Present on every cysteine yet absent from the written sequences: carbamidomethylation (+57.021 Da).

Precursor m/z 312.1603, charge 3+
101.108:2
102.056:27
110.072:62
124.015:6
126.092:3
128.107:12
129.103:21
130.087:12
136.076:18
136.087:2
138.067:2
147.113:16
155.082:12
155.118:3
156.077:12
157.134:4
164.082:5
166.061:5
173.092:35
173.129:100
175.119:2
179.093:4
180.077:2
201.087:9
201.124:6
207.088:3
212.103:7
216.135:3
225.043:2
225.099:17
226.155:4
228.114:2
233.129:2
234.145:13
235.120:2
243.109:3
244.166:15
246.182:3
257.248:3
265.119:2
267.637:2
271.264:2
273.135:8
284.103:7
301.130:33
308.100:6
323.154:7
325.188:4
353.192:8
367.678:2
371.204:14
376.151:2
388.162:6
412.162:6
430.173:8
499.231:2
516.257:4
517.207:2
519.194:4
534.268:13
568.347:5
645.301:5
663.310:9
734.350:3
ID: ISLSDM[Oxidation]PR (35%) / something else (65%)
Neutral mass: 933.459 Da
Labelled peaks:
ion	m/z
a(2)	173.129
b(6)	663.310
b(2)	201.124
b(6)-H2O	645.301
b(5)	516.257
y(6)	734.350
y(4)-NH3	517.207
y(1)	175.119
y(6)^2	367.678

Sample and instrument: The sample analysed here came from Equus caballus. Sample details: material: synovial fluid; extract: ProteoMiner depleted. The proteins had been digested by trypsin. These spectra were measured on Q Exactive.